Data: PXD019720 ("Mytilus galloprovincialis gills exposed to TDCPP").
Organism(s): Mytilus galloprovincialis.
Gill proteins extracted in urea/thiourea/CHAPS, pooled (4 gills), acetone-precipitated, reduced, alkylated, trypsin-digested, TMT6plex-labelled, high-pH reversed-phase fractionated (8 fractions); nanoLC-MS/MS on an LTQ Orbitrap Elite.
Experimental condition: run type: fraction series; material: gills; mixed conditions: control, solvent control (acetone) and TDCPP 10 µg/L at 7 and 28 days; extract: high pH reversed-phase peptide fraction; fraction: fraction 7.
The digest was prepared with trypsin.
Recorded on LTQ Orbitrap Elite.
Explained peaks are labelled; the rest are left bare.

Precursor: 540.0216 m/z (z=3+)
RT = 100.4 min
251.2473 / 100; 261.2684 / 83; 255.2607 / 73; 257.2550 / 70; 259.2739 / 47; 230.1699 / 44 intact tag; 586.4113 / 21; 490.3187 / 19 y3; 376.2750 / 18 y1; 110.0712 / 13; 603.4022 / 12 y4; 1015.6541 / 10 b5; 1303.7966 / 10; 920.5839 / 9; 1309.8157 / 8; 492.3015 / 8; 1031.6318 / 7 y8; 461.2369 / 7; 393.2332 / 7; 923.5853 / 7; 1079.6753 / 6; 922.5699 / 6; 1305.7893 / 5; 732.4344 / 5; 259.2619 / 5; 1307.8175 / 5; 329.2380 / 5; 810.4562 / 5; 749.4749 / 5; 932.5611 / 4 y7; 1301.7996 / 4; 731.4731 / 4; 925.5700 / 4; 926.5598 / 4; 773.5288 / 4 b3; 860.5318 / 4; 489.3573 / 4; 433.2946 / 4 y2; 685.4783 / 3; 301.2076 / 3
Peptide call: [TMT6plex]-K[TMT6plex]VSLELGGK[TMT6plex]
Confidence in the match: fairly confident, 90%
Formula: C65[13C]12H135N14[15N]3O19
Mass error: -0.3 ppm
Share of listed intensity explained: 19%
Backbone bonds with an ion: 7 of 8
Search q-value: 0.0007
Protein match: Formyltetrahydrofolate dehydrogenase (MGAL_10B056809, A0A8B6EE15)
Position in protein: 92-100
Species: Mytilus galloprovincialis
Residues the ladder does not order: L4-E5